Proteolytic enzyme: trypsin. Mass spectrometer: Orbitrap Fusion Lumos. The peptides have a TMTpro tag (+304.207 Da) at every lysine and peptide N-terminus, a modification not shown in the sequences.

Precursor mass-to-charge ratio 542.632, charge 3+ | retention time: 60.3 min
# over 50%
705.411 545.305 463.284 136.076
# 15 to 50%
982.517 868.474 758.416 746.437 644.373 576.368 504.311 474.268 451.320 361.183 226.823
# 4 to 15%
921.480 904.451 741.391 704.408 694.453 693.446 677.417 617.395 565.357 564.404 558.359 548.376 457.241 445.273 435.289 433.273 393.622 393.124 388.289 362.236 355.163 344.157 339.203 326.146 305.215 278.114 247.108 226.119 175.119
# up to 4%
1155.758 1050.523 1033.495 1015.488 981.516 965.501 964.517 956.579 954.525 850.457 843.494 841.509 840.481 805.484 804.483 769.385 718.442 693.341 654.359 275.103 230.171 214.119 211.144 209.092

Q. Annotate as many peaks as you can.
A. 175.119 [y1]; 361.183 [y3]; 474.268 [y4]; 545.305 [y5]; 644.373 [y6]; 758.416 [y7]; 921.480 [y8]; 1050.523 [y9]; 362.236 [b1]; 463.284 [b2]; 576.368 [b3]; 705.411 [b4]; 868.474 [b5]; 982.517 [b6]; 344.157 [y3-NH3]; 457.241 [y4-NH3]; 741.391 [y7-NH3]; 904.451 [y8-NH3]; 1033.495 [y9-NH3]; 445.273 [b2-H2O]; 558.359 [b3-H2O]; 850.457 [b5-H2O]; 435.289 [a2]; 548.376 [a3]; 677.417 [a4]; 840.481 [a5]; 954.525 [a6]; 214.119 [NV internal]; 278.114 [YN internal]; 136.076 [Imm-Y]; 305.215 [tag ion]

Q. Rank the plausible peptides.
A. GTIEYNVALGER
Estimated confidence: very high
Other contenders: nothing close

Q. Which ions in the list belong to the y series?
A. y1, y3, y4, y5, y6, y7, y8 and y9.

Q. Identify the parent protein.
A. Peptidoglycan-associated lipoprotein (pal, Q6MQ51), residues 106 to 117.

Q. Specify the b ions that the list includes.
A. b1, b2, b3, b4, b5 and b6.